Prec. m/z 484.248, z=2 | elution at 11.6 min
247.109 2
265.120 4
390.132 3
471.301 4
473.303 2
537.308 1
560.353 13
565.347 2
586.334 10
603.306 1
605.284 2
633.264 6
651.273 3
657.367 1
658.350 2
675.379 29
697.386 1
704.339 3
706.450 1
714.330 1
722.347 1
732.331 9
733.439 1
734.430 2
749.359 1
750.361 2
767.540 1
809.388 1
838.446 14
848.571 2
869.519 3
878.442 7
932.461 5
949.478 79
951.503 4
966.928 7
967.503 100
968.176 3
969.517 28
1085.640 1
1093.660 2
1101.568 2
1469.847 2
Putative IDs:
1) EYDSRVKA - firm
PTMs: none | Backbone bonds with an ion: 5 of 7 | Protein: 26S proteasome regulatory subunit 6A (PSMC3, P17980) | Protein positions: 167-174 | Precursor neutral mass: 966.481 Da
Peak assignments:
mz,ion
265.120,a2+
390.132,b3-H2O+
471.301,internal SRVK
560.353,y5+
633.264,b5-H2O+
651.273,b5+
657.367,y6-H2O+
658.350,y6-NH3+
675.379,y6+
732.331,b6-H2O+
838.446,y7+
878.442,b7+

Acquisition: The sample derives from Homo sapiens. Experimental condition: material: pancreatic islets; clinical group: non-diabetic donor; treatment: none (untreated); extract: HLA class I-bound peptides (W6/32 immunoprecipitation). No protease was used to prepare these peptides. The peptides were measured on timsTOF SCP.